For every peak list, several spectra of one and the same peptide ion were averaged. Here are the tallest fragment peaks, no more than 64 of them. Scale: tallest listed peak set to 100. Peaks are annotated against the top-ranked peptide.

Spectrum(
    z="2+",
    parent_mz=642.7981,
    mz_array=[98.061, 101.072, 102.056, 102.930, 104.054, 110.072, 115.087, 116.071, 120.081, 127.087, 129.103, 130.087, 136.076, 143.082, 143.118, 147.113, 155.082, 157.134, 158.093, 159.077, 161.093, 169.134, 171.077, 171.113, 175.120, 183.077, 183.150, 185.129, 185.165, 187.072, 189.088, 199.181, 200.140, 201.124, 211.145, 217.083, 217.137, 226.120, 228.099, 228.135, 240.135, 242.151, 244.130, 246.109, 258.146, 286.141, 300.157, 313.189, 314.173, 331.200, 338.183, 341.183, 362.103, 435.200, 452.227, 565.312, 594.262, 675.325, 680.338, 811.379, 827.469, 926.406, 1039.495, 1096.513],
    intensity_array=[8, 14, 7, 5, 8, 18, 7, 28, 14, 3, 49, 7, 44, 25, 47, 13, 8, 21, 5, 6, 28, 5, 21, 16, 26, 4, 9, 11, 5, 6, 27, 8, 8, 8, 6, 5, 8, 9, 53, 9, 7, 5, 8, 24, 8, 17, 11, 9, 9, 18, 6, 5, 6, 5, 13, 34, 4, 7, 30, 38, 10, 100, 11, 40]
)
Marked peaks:
y7+: 926.406
b3-H2O+: 228.099
int(GI-CO): 143.118
immonium Y: 136.076
y9+: 1096.513
y6+: 811.379
y4+: 565.312
y5+: 680.338
a2+: 161.093
b2+: 189.088
y1+: 175.120
b3+: 246.109
b2-H2O+: 171.077
int(GID): 286.141
int(GI): 171.113
y3+: 452.227
y8+: 1039.495
int(IN): 228.135
int(IN-CO): 200.140
immonium M: 104.054
y2+: 338.183
int(DMD): 362.103
int(TG): 159.077
b4-H2O+: 341.183
y3-NH3+: 435.200
y1-NH3+: 158.093
Match: STGIDMDINYR
Reliability: high, 99%
PTMs: none; Chemical formula: C53H85N15O20S; Monoisotopic mass: 1283.5816 Da; Share of listed intensity explained: 61%; Bond coverage: 9 of 10; From protein: Cyclic di-GMP-binding protein (bcsB, P37652); Species: Escherichia coli; Order not fixed by the main ion series: S1-T2

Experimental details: In terms of species, the sample is from Escherichia coli. Acquired with HCD fragmentation.